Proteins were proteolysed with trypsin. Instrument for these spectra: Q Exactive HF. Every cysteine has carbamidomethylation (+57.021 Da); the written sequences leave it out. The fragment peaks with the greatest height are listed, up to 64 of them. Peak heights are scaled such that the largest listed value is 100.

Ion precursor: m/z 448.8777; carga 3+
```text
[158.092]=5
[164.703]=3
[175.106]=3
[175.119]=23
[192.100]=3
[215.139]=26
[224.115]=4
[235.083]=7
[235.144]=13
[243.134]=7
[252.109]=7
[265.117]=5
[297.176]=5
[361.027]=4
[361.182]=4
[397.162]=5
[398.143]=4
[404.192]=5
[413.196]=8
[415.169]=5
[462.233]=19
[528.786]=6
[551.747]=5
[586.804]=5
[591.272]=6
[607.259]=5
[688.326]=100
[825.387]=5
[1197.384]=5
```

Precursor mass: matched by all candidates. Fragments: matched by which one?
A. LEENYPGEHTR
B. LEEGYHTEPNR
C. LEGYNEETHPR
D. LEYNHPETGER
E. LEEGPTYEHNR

The answer is D. Matching b and y ions: 3 for A, 3 for B, 3 for C, 9 for D and 3 for E.

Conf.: 99%
Assigned peaks: y1 = 175.119, y3 = 361.182, y4 = 462.233, y5 = 591.272, y6 = 688.326, y7 = 825.387, y7^2 = 413.196, y9^2 = 551.747, b2 = 243.134, y1-NH3 = 158.092, y7-H2O^2 = 404.192, y10-H2O^2 = 607.259, a2 = 215.139, int. NH-CO = 224.115, int. NH = 252.109, int. YNH = 415.169